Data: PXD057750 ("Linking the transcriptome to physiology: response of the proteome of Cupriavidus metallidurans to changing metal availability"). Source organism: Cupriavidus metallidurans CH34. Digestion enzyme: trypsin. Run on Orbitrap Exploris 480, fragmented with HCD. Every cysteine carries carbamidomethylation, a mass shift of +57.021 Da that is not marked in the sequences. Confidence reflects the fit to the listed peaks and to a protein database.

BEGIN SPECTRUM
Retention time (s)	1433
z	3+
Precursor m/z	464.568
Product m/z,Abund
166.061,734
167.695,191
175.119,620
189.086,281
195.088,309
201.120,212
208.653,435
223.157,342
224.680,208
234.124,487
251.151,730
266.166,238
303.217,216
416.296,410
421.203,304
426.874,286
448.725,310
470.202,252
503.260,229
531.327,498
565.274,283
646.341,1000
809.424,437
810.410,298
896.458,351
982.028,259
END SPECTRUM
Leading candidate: IHGSTSYDDLKR [0.99]
Elemental formula: C59H94N18O21; Calculated monoisotopic mass: 1390.6841 Da; Intensity explained: 68%; Bonds covered: 9 of 11; Source protein: 3-hydroxybutyryl-CoA dehydrogenase (hbdA, Q1LRX8); Location: 71-82; Observed mass: 1390.682 Da; Residues whose order the peaks leave open: G3-T5
Peak assignments: [(646.341, "y5"), (251.151, "b2"), (175.119, "y1"), (531.327, "y4"), (809.424, "y6"), (208.653, "y3++"), (416.296, "y3"), (896.458, "y7"), (223.157, "a2"), (448.725, "y7++"), (195.088, "internal-HG"), (426.874, "y11+++"), (565.274, "b6-H2O"), (189.086, "internal-ST"), (266.166, "y4++"), (303.217, "y2")]